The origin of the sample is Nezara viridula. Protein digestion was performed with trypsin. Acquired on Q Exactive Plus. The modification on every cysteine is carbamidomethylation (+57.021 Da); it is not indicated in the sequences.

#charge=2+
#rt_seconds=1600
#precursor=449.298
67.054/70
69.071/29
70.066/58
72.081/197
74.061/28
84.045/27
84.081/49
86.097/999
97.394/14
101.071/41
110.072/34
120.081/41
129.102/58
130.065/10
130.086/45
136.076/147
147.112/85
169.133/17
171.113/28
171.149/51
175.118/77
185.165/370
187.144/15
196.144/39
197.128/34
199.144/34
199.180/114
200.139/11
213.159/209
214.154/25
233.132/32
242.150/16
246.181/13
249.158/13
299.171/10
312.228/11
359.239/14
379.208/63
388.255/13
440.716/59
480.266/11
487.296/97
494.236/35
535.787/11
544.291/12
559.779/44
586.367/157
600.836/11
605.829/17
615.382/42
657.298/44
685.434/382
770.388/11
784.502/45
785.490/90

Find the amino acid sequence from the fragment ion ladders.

In neutral form, the 2+ precursor at m/z 449.298 has a mass of 896.581 Da.

From the C-terminus, the y series, with water plus one proton (19.018) as its origin:
y1 175.118: +156.100 = R
y3 359.239: +184.121 = a gap, perhaps A + L/I
y4 487.296: +128.057 = Q
y5 586.367: +99.071 = V
y6 685.434: +99.067 = V
y7 784.502: +99.068 = V
MH+ exceeds the last y ion by 113.09, corresponding to L/I

Stepping through the b ions from the N-terminus, beginning from a proton (1.007):
b2 213.159: +212.152 = a gap, perhaps L/I + V
b3 312.228: +99.069 = V

What the steps support is LVVVQ[184.121 Da]R; they leave the rest open. Each L may be isoleucine.

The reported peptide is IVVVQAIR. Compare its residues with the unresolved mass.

AI accounts for the 184.121 gap (calc. 184.121).
The peptide's calculated mass is 896.581 Da.

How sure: firm
Fragment assignments: [(175.118, "y1"), (359.239, "y3"), (487.296, "y4"), (586.367, "y5"), (685.434, "y6"), (784.502, "y7"), (213.159, "b2"), (312.228, "b3"), (185.165, "a2"), (171.149, "internal VV-CO"), (199.144, "internal VV"), (299.171, "internal VQA"), (72.081, "Imm-V"), (84.045, "Imm-Q-NH3"), (86.097, "Imm-L/I"), (101.071, "Imm-Q")]